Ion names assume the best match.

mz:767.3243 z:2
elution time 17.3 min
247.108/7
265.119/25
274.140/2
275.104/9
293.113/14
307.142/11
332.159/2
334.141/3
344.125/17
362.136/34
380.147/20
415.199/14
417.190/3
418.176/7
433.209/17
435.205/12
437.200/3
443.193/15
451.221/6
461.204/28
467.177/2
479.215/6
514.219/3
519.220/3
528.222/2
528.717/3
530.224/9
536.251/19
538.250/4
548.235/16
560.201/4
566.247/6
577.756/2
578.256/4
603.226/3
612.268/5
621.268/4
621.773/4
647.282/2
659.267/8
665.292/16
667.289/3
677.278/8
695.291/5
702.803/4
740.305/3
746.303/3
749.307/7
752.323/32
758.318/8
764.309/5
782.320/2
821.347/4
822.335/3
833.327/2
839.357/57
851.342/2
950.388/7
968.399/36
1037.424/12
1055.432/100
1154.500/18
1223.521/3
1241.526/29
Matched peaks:
- 307.142: y2 +C(cam)K
- 435.205: y3 +Q
- 536.251: y4 +T
- 665.292: y5 +E
- 752.323: y6 +S
- 839.357: y7 +S
- 1055.432: y9 +TD
- 528.222: y9^2
- 1154.500: y10 +V
- 577.756: y10^2
- 1241.526: y11 +S
- 621.268: y11^2
- 702.803: y12^2 +Y
- 293.113: b2 +EY
- 380.147: b3 +S
- 479.215: b4 +V
- 695.291: b6 +TD
- 782.320: b7 +S
- 417.190: y3-H2O
- 418.176: y3-NH3
- 519.220: y4-NH3
- 647.282: y5-H2O
- 821.347: y7-H2O
- 822.335: y7-NH3
- 1037.424: y9-H2O
- 1223.521: y11-H2O
- 612.268: y11-H2O^2
- 275.104: b2-H2O
- 362.136: b3-H2O
- 461.204: b4-H2O
- 677.278: b6-H2O
- 764.309: b7-H2O
- 851.342: b8-H2O
- 265.119: a2
- 451.221: a4
- 667.289: a6
- 758.318: precursor-H2O^2
- 621.773: y11^2 13C
Assignment: EYSVTDSSETQC(cam)K
Estimated confidence: almost certain
Competing matches: none
Mods: carbamidomethylation on C12
Matched intensity: 73%
Bond coverage: 10 of 12
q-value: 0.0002
Order taken from the database: T5-D6, C12-K13

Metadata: Sample origin: Adineta vaga. Experimental condition: material: whole animal soluble protein extract. enzyme=trypsin. The peptides were measured on timsTOF Pro.